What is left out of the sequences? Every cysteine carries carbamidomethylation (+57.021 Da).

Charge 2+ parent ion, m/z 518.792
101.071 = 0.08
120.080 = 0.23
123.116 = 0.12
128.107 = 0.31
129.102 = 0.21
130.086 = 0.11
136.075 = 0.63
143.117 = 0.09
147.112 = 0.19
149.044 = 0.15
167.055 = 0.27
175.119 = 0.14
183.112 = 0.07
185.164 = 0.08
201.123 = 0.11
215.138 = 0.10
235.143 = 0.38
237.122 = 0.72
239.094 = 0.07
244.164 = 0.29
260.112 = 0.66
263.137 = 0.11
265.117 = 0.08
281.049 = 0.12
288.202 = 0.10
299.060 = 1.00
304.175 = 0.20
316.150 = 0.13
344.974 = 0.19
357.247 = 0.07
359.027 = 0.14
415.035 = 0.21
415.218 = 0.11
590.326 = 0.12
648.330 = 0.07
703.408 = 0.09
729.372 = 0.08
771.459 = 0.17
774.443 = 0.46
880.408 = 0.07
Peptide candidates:
1. YVALNTLSR - 98%
Mods: none
Elemental formula: C46H77N13O14
Monoisotopic mass: 1035.5713 Da
Intensity explained: 23%
Backbone bonds with an ion: 4 of 8
Protein match: AP-1 complex subunit gamma (ap1g1, Q8I8U2)
Location: 324-332
Protein's organism: Dictyostelium discoideum
Precursor neutral mass: 1035.569 Da
Residues whose order the peaks leave open: Y1-V2, N5-S8
What each peak is: imm Y (136.08) | y1 (175.12) | a2 (235.14) | b2 (263.14) | y5 (590.33) | y6 (703.41) | y7 (774.44)

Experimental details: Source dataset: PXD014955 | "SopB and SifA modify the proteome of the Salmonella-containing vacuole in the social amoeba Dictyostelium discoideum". Species in the dataset: Dictyostelium discoideum and Salmonella enterica subsp. enterica serovar Typhimurium str. 14028S. Recorded for this sample: fraction: gel slice 5. Cleaved with trypsin. Tandem mass spectra were obtained on Q Exactive by means of HCD fragmentation.